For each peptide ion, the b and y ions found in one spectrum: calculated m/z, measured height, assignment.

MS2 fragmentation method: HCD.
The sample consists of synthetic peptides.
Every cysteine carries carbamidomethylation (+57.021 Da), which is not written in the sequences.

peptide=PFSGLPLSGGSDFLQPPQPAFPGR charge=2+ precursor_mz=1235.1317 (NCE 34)
175.119 127 y1
232.140 92 y2
245.128 103 b2
329.193 158 y3
332.160 89 b3
389.182 214 b4
476.262 45 y4
502.266 128 b5
547.299 20 y5
599.319 44 b6
644.352 289 y6
869.463 90 y8
966.516 999 y9
1094.574 121 y10
1207.658 50 y11
1354.727 67 y12
1469.754 54 y13
1556.786 32 y14
1613.807 61 y15
1670.828 90 y16
1757.861 80 y17
1870.945 32 y18
1967.997 158 y19

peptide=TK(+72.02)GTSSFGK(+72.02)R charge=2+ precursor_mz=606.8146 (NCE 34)
175.119 85 y1
302.171 157 b2
359.193 89 b3
375.235 10 y2
432.257 43 y3
460.240 12 b4
556.291 23 y9(2+)
579.325 45 y4
666.357 82 y5
753.389 161 y6
838.394 19 b8
854.437 126 y7
911.458 999 y8
1111.574 31 y9

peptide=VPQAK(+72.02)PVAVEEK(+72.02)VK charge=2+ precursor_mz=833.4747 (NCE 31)
147.113 897 y1
197.128 394 b2
246.181 196 y2
325.187 403 b3
396.224 541 b4
446.297 61 y3
575.340 398 y4
596.340 392 b5
693.393 18 b6
704.383 160 y5
760.422 29 b13(2+)
783.940 99 y13(2+)
792.461 193 b7
803.451 45 y6
962.567 31 b9
973.556 54 y8
1070.609 999 y9
1091.609 20 b10
1220.652 110 b11
1270.725 38 y10

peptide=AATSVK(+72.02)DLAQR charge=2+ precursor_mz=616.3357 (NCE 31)
143.081 261 b2
175.119 506 y1
244.129 170 b3
303.178 159 y2
331.161 50 b4
374.215 329 y3
401.725 84 y6(2+)
430.230 83 b5
451.259 78 y7(2+)
487.299 232 y4
494.775 21 y8(2+)
545.299 527 y9(2+)
602.326 442 y5
745.373 29 b7
802.442 999 y6
858.457 22 b8
901.510 309 y7
929.494 17 b9
988.542 282 y8
1089.590 201 y9

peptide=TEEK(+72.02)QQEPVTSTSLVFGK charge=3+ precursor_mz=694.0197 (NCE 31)
147.113 246 y1
204.134 185 y2
231.098 421 b2
282.181 23 y5(2+)
344.661 140 b5(2+)
351.203 484 y3
360.140 140 b3
408.690 80 b6(2+)
450.271 286 y4
470.261 14 y9(2+)
473.212 100 b7(2+)
560.256 355 b4
563.355 113 y5
568.322 452 y11(2+)
621.796 13 b10(2+)
632.843 34 y12(2+)
650.387 412 y6
688.315 200 b5
751.435 127 y7
816.373 223 b6
838.467 479 y8
939.515 999 y9
945.416 426 b7
1038.583 158 y10
1135.636 459 y11
1141.537 9 b9
1392.737 6 y13
1720.912 4 y15

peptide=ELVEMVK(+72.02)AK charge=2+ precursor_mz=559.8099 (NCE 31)
147.113 660 y1
218.150 325 y2
243.134 810 b2
342.202 106 b3
418.266 445 y3
438.747 9 y7(2+)
471.245 15 b4
517.334 663 y4
648.375 753 y5
777.417 999 y6
876.486 598 y7
989.570 47 y8

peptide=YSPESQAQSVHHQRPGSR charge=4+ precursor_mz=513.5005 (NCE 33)
251.103 236 b2
286.667 89 y5(2+)
325.506 77 y8(3+)
350.696 60 y6(2+)
387.539 52 y10(3+)
416.225 137 y4
419.226 297 y7(2+)
453.904 109 y12(3+)
487.755 503 y8(2+)
496.591 96 y13(3+)
525.601 440 y14(3+)
537.289 146 y9(2+)
568.616 177 y15(3+)
580.805 756 y10(2+)
600.966 499 y16(3+)
644.835 385 y11(2+)
680.353 790 y12(2+)
744.382 113 y13(2+)
787.898 999 y14(2+)
852.420 311 y15(2+)

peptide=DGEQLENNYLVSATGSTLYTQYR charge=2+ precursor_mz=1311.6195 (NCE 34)
175.119 999 y1
302.098 268 b3
430.157 155 b4
543.241 208 b5
567.289 180 y4
730.352 258 y5
1031.516 224 y8
1088.537 199 y9
1189.585 203 y10
1260.622 277 y11
1347.654 908 y12
1446.722 483 y13

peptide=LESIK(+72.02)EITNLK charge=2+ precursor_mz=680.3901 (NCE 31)
147.113 692 y1
243.134 999 b2
260.197 243 y2
330.166 638 b3
374.240 209 y3
386.708 12 b6(2+)
443.250 132 b4
459.269 241 y7(2+)
475.287 342 y4
515.811 51 y8(2+)
559.327 15 y9(2+)
588.372 195 y5
607.337 9 b10(2+)
643.366 182 b5
717.414 570 y6
772.409 157 b6
917.530 564 y7
986.540 50 b8
1030.614 151 y8
1117.646 283 y9
1246.689 131 y10